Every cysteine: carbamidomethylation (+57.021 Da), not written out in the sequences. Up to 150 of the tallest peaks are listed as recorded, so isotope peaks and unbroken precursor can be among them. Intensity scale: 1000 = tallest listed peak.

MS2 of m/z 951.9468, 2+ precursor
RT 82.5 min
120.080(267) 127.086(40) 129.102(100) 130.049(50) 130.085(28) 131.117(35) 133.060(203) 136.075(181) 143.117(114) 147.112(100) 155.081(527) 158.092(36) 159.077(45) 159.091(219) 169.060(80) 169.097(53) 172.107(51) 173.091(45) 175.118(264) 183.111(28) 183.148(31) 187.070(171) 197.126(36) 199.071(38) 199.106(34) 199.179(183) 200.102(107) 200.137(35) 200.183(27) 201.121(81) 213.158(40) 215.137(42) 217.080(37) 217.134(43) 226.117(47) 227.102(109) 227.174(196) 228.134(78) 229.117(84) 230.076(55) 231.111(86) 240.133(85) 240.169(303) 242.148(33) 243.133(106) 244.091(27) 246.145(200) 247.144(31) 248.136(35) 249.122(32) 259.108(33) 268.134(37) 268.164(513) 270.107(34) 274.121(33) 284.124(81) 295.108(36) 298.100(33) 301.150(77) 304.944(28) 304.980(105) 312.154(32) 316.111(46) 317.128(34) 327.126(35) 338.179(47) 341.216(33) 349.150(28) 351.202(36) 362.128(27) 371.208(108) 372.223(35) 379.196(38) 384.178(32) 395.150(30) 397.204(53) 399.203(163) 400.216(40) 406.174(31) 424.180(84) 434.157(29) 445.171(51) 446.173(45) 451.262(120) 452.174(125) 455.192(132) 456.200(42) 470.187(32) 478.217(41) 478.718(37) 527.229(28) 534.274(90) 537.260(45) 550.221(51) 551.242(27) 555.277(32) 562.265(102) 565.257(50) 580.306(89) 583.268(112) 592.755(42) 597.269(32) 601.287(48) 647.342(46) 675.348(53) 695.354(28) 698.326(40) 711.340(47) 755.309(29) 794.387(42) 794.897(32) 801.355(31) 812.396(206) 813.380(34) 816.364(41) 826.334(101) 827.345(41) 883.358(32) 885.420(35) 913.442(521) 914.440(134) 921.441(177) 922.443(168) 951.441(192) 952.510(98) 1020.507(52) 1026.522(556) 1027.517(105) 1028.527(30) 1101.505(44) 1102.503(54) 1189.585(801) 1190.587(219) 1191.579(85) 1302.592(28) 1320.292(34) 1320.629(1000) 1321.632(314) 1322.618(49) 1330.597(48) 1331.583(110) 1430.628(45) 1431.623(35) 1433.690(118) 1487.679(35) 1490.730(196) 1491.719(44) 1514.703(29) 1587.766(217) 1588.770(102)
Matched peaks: y1 (175.118), y2 (338.179), y3 (451.262), y4 (580.306), y5 (711.340), y6 (812.396), y7 (913.442), y8 (1026.522), y9 (1189.585), y10 (1320.629), y11 (1433.690), y12 (1490.730), y13 (1587.766), y13++ (794.387), b2 (187.070), b3 (316.111), b5 (470.187), b6 (583.268), y1-NH3 (158.092), y10-H2O (1302.592), b2-H2O (169.060), b3-H2O (298.100), b4-H2O (395.150), b5-H2O (452.174), b6-H2O (565.257), a2 (159.077), a6 (555.277), internal PG-CO (127.086), internal PG (155.081), internal LT-H2O (197.126), internal EP-CO (199.106), internal LT (215.137), internal EP (227.102), internal EL (243.133), internal PGI (268.164), internal GEP (284.124), internal MY (295.108), internal EPGI (397.204), internal PGIM (399.203), internal PGIMY (562.265), internal PGIMYL (675.348), imm. Y (136.075), y7 13C (914.440), y8 13C (1027.517), y8 13C2 (1028.527), y9 13C (1190.587), y10 13C (1321.632), y13 13C (1588.770)
Candidates:
- EGEPGIMYLTTMELYR | 99%
Elemental formula: C84H131N19O27S2 | Theoretical neutral mass: 1901.8903 Da | Precursor error: -5.9 ppm | Share of listed intensity explained: 55% | Stretches of unproven order: E1-G2

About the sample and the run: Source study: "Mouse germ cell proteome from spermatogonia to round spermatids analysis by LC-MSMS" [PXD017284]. Derived from Mus musculus. Experimental condition: material: male germ cells; fraction: fraction 2. The peptides result from digestion with trypsin. For these measurements the instrument was Q Exactive HF and fragmentation was done by HCD.